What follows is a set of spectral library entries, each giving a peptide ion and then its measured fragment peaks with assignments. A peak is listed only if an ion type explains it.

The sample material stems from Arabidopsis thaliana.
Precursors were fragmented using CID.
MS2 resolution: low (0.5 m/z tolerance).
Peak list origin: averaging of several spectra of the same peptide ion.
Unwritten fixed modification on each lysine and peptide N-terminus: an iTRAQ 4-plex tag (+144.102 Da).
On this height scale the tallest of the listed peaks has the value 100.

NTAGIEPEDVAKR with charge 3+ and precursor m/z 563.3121
m=309.38;h=32 <y_4++> / m=479.92;h=100 <y_7++> / m=488.28;h=10 <b_4> / m=535.40;h=17 <y_8-H2O++> /
m=544.47;h=13 <y_8++> / m=617.41;h=5 <y_4> / m=715.51;h=38 <y_12++> / m=757.56;h=9 <b_12++> /
m=861.56;h=2 <y_6> / m=958.51;h=18 <y_7> / m=959.55;h=8 <y_7 13C> / m=1071.45;h=8 <b_9> /
m=1072.56;h=3 <b_9 13C> / m=1087.54;h=4 <y_8>
Certainty: 99%